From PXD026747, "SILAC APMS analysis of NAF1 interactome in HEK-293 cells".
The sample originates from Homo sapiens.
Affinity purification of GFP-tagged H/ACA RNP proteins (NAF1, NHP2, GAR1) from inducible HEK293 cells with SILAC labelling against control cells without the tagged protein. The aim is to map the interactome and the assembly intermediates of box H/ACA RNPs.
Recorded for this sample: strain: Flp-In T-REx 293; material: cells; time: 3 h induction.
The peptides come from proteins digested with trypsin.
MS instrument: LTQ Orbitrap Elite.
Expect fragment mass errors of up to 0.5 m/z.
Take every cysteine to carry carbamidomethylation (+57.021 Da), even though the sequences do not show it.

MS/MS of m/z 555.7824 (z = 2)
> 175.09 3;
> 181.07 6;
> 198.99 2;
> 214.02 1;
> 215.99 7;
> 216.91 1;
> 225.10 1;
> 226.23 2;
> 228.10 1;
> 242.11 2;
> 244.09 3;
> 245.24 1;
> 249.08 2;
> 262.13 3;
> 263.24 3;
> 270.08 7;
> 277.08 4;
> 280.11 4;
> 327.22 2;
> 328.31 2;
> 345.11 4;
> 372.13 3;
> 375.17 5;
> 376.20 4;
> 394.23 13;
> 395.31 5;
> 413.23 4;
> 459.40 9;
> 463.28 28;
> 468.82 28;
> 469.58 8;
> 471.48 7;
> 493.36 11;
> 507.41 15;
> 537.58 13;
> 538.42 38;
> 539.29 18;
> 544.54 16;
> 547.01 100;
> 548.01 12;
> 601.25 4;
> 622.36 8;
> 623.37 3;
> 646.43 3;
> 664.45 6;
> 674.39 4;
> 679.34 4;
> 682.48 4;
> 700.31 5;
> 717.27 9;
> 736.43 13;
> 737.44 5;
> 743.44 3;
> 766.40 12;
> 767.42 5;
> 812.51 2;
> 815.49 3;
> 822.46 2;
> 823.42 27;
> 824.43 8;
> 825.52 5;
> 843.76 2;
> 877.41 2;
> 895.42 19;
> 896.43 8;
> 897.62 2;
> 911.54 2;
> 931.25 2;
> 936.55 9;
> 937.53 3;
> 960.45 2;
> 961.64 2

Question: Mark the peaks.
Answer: y2 +EK[+4.0251] = 280.11; y3 +N = 394.23; y4 +V = 493.36; y5 +E = 622.36; y6 +N = 736.43; y7 +S = 823.42; y8 +L = 936.55; y8^2+ = 468.82; b2 +SS = 175.09; b4 +LS = 375.17; b7 +NEV = 717.27; b9 +NE = 960.45; y2-18 = 262.13; y2-17 = 263.24; b3-18 = 270.08; b6-17 = 601.25; b7-17 = 700.31; p-18^2+ = 547.01; y3 iso1 = 395.31; y5 iso1 = 623.37; y6 iso1 = 737.44; y7 iso1 = 824.43; y8 iso1 = 937.53; b9 iso1 = 961.64

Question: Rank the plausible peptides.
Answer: SSLSNEVNEK[+4.0251], probability 0.99

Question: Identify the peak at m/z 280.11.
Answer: You are looking at y2 at m/z 280.11, which corresponds to the last 2 residues (EK), charge 1+.

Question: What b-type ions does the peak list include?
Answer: b2, b4, b7 and b9.

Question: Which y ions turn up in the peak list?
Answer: y2, y3, y4, y5, y6, y7 and y8.

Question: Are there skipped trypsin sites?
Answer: No site was missed.